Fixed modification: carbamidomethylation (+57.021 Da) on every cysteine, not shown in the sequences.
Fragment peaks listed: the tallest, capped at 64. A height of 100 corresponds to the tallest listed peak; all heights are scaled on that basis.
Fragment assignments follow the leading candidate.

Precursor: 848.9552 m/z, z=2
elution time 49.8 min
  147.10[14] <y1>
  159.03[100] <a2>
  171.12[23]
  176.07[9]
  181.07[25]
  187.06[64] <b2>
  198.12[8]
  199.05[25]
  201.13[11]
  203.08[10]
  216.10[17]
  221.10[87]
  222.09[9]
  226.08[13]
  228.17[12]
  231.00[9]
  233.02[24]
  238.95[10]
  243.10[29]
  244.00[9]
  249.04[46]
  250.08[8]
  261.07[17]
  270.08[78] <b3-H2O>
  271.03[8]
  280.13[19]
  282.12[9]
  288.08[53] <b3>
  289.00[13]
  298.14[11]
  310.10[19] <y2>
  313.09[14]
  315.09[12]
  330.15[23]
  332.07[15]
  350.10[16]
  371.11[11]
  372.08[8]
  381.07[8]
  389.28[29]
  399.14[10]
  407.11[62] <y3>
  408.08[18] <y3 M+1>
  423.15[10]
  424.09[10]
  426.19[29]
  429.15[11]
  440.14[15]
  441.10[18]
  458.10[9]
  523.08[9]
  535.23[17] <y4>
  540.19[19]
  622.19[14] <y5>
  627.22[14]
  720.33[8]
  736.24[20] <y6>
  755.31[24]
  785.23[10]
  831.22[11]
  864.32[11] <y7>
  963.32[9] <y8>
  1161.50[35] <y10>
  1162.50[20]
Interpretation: SVTFTPTVQNSKPYK
Est. probability: 99%
Mods: none; Monoisotopic mass: 1695.8832 Da; Measured neutral mass: 1695.896 Da; Specificity: one end was not made by the enzyme; Order not fixed by the main ion series: S1-V2, F4-T5, P6-T7

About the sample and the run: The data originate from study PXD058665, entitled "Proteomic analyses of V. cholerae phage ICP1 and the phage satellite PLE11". The study covers Vibrio cholerae O1 biovar El Tor str. N16961 and Vibrio phage ICP1_2006_E. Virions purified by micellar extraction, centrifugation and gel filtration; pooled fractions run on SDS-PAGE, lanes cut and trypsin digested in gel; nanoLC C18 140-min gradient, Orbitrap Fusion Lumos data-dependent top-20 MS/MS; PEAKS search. Recorded for this sample: strain: ICP1_2006_Dha_E deltaCRISPR deltacas2-3; material: purified ICP1 virions; genotype: PLE-negative host; treatment: infection with ICP1_2006_Dha_E deltaCRISPR deltacas2-3 at MOI 2.5. Digestion of the proteins employed trypsin. The instrument in this experiment was Orbitrap Fusion Lumos; ions were fragmented by HCD. MS2 resolution: low (0.5 m/z tolerance).